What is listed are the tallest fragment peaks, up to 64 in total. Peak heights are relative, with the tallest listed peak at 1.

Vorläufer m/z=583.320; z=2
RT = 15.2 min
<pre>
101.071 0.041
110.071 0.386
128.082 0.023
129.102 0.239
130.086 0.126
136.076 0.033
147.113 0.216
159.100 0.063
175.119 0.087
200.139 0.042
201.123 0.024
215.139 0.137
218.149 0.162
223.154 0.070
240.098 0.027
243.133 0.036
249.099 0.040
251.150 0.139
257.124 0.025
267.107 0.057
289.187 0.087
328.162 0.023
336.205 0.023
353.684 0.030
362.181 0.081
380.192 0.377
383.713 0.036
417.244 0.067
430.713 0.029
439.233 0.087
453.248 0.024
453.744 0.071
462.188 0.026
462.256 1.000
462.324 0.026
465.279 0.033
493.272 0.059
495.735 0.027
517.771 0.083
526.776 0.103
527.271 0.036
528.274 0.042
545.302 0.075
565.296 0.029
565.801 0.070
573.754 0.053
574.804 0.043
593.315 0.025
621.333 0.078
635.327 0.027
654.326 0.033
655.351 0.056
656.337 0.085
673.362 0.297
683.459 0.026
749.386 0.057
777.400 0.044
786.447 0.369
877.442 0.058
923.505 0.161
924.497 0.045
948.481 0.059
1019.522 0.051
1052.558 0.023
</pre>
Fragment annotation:
101.071 imm. Q
110.071 imm. H
129.102 y1-H2O
130.086 y1-NH3
147.113 y1
200.139 y2-H2O
201.123 y2-NH3
215.139 a2
218.149 y2
223.154 int. HL-CO
243.133 b2
249.099 int. EH-H2O
251.150 int. HL
257.124 int. QQ
267.107 int. EH
289.187 y3
328.162 int. QQA
362.181 b3-H2O
380.192 b3
417.244 y4
430.713 b7-NH3 2+
439.233 b7 2+
453.744 y8-NH3 2+
462.256 y8 2+
465.279 a4
493.272 b4
517.771 y9-H2O 2+
526.776 y9 2+
528.274 y5-NH3
545.302 y5
574.804 prec-NH3 2+
621.333 b5
656.337 y6-NH3
673.362 y6
749.386 b6
786.447 y7
877.442 b7
923.505 y8
948.481 b8
1019.522 b9
1052.558 y9
Suggested sequence: LEHLQQQAAK (99%)
Modifications: none
Calculated mass: 1164.6251 Da
Matched intensity: 86%
Bonds covered: 9 of 9
Measured neutral mass: 1164.625 Da

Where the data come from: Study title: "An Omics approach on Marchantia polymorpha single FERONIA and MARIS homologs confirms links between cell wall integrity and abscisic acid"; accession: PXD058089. The sample was sourced from Marchantia polymorpha. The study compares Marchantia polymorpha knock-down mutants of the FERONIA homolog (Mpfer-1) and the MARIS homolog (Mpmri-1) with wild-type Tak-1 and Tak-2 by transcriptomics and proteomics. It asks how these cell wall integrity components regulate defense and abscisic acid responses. Recorded for this sample: run type: fraction series; material: thallus with rhizoids; pooled conditions: Tak-1, Tak-2, Mpfer-1, Mpmri-1; extract: strong cation exchange fractionation; fraction: SCX fraction 7. Proteins were subjected to digestion with trypsin. MS instrument: Q Exactive Plus | fragmentation: HCD.